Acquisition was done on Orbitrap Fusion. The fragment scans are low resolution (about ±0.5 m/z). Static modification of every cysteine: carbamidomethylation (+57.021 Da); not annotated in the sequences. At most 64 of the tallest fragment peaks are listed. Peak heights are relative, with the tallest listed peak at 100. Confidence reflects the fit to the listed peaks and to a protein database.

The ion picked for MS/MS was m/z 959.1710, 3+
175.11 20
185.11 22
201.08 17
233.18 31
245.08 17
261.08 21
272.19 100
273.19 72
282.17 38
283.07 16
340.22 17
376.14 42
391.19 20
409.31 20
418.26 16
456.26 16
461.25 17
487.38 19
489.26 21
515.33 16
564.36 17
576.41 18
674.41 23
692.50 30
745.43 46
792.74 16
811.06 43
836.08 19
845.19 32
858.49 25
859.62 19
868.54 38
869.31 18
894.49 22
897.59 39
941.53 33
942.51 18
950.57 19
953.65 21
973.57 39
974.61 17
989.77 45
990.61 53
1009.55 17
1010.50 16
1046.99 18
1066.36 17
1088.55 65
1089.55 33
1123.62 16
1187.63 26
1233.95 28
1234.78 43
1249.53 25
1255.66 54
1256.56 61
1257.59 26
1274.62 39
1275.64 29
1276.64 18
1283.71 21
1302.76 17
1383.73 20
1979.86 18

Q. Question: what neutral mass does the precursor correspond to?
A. From (m/z − 1.00728) × 3 we get 2874.491 Da.

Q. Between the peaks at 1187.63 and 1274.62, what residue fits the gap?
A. The separation is 86.99, consistent with serine (S) at residue mass 87.03.

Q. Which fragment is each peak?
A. 185.11 y1 +R[+10.0083] | 282.17 y2 +P | 418.26 y3 +K[+8.0142] | 674.41 y5 +QQ | 745.43 y6 +A | 858.49 y7 +L | 973.57 y8 +D | 487.38 y8^2 | 1088.55 y9 +D | 1187.63 y10 +V | 1274.62 y11 +S | 941.53 y16^2 | 989.77 y17^2 +P | 1046.99 y18^2 +L | 1233.95 y21^2 +PDY | 868.54 y22^3 +K[+8.0142] | 409.31 b3 +K[+8.0142]K[+8.0142]K[+8.0142] | 897.59 b7 | 845.19 b14^2 | 894.49 b15^2 +V | 1009.55 b17^2 +DD | 1066.36 b18^2 +L | 836.08 b14-18^2 | 974.61 y8 iso1 | 1089.55 y9 iso1 | 1275.64 y11 iso1

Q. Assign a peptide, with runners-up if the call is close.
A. K[+8.0142]K[+8.0142]K[+8.0142]PDYLPYAEDESVDDLAQQK[+8.0142]PR[+10.0083]
How sure: high
Lower-ranked matches: nothing close

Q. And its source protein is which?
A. U4/U6.U5 tri-snRNP-associated protein 1 (SART1, O43290), residues 308 to 331.

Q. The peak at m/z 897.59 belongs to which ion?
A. m/z 897.59 corresponds to b7, i.e. the first 7 residues (KKKPDYL), charge 1+.

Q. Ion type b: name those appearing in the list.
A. b3, b7, b14, b15, b17 and b18.